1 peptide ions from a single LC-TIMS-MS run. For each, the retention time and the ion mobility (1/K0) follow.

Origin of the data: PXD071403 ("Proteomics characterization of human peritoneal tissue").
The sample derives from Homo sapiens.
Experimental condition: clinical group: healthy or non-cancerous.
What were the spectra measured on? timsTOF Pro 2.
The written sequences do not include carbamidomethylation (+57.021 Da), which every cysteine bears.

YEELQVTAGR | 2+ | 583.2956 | 24.7 min | 0.837